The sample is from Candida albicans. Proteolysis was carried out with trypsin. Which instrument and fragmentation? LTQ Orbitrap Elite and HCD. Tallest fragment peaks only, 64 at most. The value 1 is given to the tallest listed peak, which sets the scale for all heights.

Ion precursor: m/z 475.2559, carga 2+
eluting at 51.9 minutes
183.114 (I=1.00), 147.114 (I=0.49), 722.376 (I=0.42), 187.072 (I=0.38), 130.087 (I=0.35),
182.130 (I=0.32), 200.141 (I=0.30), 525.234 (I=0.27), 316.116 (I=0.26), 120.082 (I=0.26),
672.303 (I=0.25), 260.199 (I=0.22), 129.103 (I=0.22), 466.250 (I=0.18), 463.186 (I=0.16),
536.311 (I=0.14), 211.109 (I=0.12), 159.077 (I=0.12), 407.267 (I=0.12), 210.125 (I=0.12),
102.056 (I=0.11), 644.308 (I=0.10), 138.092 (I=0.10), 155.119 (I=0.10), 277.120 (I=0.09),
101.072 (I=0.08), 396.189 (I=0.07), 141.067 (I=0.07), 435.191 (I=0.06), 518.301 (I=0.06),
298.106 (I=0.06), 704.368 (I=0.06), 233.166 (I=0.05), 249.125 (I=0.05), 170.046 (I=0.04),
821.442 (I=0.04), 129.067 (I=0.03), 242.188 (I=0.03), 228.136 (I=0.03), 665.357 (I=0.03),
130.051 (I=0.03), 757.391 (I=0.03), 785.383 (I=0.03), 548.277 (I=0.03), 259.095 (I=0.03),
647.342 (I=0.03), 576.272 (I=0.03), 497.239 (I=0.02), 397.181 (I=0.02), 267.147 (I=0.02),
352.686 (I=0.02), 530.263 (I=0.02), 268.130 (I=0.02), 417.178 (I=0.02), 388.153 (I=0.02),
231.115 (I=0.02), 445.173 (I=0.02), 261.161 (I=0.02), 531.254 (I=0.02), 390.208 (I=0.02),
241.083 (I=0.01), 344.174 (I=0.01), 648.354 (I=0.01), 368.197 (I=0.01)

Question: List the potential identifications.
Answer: QVGEEFIK
How sure: near certain

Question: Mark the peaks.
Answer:
101.072,a1
102.056,E immonium
120.082,F immonium
129.103,y1-H2O
130.087,y1-NH3
147.114,y1
159.077,GE-CO internal
187.072,GE internal
200.141,a2
210.125,b2-H2O
211.109,b2-NH3
228.136,b2
233.166,FI-CO internal
241.083,EE-H2O internal
242.188,y2-H2O
249.125,EF-CO internal
259.095,EE internal
260.199,y2
261.161,FI internal
267.147,b3-H2O
268.130,b3-NH3
277.120,EF internal
298.106,GEE-H2O internal
316.116,GEE internal
352.686,y6-H2O^2
390.208,EFI internal
396.189,b4-H2O
407.267,y3
463.186,GEEF internal
466.250,prec-H2O^2
518.301,y4-H2O
525.234,b5-H2O
536.311,y4
647.342,y5-H2O
665.357,y5
672.303,b6-H2O
704.368,y6-H2O
722.376,y6
785.383,b7-H2O
821.442,y7